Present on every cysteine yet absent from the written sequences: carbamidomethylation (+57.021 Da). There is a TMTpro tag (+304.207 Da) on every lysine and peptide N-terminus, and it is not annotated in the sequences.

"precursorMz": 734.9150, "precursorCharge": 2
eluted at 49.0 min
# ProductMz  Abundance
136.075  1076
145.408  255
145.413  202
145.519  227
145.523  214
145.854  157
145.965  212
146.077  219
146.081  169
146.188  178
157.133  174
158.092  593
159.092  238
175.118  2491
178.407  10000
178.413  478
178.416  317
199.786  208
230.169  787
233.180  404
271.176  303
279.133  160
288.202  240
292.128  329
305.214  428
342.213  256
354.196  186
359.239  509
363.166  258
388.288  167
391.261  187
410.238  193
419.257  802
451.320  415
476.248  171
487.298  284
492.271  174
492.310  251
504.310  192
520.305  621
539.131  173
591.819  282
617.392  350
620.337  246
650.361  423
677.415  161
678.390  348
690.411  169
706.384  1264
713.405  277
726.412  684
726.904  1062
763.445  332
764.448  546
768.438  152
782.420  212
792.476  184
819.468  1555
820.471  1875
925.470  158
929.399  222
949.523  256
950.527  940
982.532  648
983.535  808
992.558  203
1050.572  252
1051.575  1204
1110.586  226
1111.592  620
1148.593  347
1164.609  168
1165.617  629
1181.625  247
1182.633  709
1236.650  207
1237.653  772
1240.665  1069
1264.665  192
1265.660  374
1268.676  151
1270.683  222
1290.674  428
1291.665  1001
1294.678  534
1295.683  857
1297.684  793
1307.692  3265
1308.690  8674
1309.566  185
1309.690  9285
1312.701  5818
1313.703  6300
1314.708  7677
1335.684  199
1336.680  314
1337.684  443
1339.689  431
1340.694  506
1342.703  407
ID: NTWLYQALR
How sure: 99%
Modified residues: only the fixed ones
Elemental formula: C62[13C]7H106N16[15N]2O17
Mass error: -0.3 ppm
Share of listed intensity explained: 15%
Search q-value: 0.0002
Protein: C-terminal-binding protein 2 (CTBP2, P56545)
Protein's organism: Homo sapiens
Measured neutral mass: 1467.815 Da
Residues whose order the peaks leave open: none
Assigned peaks: 175.118 (y1), 288.202 (y2), 359.239 (y3), 487.298 (y4), 650.361 (y5), 763.445 (y6), 949.523 (y7), 1050.572 (y8), 419.257 (b1), 520.305 (b2), 706.384 (b3), 819.468 (b4), 982.532 (b5), 1110.586 (b6), 1181.625 (b7), 158.092 (y1-NH3), 271.176 (y2-NH3), 342.213 (y3-NH3), 1164.609 (b7-NH3), 391.261 (a1), 492.310 (a2), 678.390 (a3), 136.075 (Y immonium), 159.092 (W immonium), 305.214 (tag ion)

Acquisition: The sample was prepared from Homo sapiens. Protease used: trypsin. Mass spectrometer Orbitrap Fusion Lumos, fragmentation HCD.